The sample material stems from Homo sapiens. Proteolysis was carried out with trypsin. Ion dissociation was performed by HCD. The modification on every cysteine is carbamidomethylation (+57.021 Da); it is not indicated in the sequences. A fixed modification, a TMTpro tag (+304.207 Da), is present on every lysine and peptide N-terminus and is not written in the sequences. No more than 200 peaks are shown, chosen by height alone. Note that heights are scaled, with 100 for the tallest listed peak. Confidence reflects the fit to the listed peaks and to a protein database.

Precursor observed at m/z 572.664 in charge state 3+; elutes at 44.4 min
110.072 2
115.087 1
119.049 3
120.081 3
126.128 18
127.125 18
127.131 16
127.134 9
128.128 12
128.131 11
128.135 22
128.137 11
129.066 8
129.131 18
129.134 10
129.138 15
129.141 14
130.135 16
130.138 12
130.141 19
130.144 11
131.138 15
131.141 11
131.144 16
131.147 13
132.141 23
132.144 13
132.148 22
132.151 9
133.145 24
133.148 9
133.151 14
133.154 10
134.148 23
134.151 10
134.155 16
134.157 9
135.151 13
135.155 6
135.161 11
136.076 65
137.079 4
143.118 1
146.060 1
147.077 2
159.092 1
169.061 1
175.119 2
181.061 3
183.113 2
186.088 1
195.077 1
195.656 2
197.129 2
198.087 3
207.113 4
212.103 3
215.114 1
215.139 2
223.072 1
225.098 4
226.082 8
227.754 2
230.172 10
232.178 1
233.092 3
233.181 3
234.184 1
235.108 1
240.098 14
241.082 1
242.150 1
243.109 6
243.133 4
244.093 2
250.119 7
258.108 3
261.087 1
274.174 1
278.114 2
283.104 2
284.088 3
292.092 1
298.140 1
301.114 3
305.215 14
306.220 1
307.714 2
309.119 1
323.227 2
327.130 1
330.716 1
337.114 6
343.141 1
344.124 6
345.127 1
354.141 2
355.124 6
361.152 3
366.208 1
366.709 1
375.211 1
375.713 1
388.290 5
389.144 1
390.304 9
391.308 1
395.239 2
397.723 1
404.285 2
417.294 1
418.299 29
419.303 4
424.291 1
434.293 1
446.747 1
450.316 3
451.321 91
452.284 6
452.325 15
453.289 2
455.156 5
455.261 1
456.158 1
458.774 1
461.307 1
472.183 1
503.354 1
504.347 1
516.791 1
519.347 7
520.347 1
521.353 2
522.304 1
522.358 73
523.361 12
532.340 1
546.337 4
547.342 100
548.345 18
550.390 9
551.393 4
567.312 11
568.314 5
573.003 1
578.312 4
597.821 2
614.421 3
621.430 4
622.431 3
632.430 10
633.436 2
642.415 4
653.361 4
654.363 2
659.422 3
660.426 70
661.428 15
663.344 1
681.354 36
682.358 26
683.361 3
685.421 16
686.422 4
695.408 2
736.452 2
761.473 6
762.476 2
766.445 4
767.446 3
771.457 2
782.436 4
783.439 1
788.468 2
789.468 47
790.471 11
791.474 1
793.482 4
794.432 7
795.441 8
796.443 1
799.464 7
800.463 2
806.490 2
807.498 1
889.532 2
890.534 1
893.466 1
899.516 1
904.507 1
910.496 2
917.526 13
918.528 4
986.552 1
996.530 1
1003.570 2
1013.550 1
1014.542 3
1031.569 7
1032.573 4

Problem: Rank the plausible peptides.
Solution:
1. IEIEQNYAK (prob. 0.99)

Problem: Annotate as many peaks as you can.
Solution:
126.128,tag reporter
127.125,tag reporter
127.131,tag reporter
127.134,tag reporter
128.128,tag reporter
128.131,tag reporter
128.135,tag reporter
128.137,tag reporter
129.131,tag reporter
129.134,tag reporter
129.138,tag reporter
129.141,tag reporter
130.135,tag reporter
130.138,tag reporter
130.141,tag reporter
130.144,tag reporter
131.138,tag reporter
131.141,tag reporter
131.144,tag reporter
131.147,tag reporter
132.141,tag reporter
132.144,tag reporter
132.148,tag reporter
132.151,tag reporter
133.145,tag reporter
133.148,tag reporter
133.151,tag reporter
133.154,tag reporter
134.148,tag reporter
134.151,tag reporter
134.155,tag reporter
134.157,tag reporter
135.151,tag reporter
135.155,tag reporter
135.161,tag reporter
136.076,immonium Y
137.079,immonium Y+i
207.113,internal YA-CO
215.114,internal QN-CO
215.139,internal EI-CO
235.108,internal YA
240.098,internal EQ-H2O
243.109,internal QN
243.133,internal EI
250.119,internal NY-CO
258.108,internal EQ
278.114,internal NY
305.215,whole tag
306.220,whole tag+i
390.304,a(1)
391.308,a(1)+i
418.299,b(1)
419.303,b(1)+i
434.293,y(1)-NH3
451.321,y(1)
452.325,y(1)+i
504.347,y(2)-H2O
519.347,a(2)
520.347,a(2)+i
522.358,y(2)
523.361,y(2)+i
547.342,b(2)
548.345,b(2)+i
632.430,a(3)
633.436,a(3)+i
642.415,b(3)-H2O
660.426,b(3)
661.428,b(3)+i
685.421,y(3)
686.422,y(3)+i
761.473,a(4)
762.476,a(4)+i
771.457,b(4)-H2O
782.436,y(4)-NH3
783.439,y(4)-NH3+i
789.468,b(4)
790.471,b(4)+i
791.474,b(4)+2i
799.464,y(4)
800.463,y(4)+i
889.532,a(5)
890.534,a(5)+i
899.516,b(5)-H2O
910.496,y(5)-NH3
917.526,b(5)
918.528,b(5)+i
1003.570,a(6)
1014.542,b(6)-NH3
1031.569,b(6)
1032.573,b(6)+i

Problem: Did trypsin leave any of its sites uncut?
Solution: Zero missed sites.

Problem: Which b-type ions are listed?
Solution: b1, b2, b3, b4, b5 and b6.

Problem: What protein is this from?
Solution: Formin-binding protein 1-like (FNBP1L, Q5T0N5), residues 36 to 44.

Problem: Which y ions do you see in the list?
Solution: y1, y2, y3 and y4.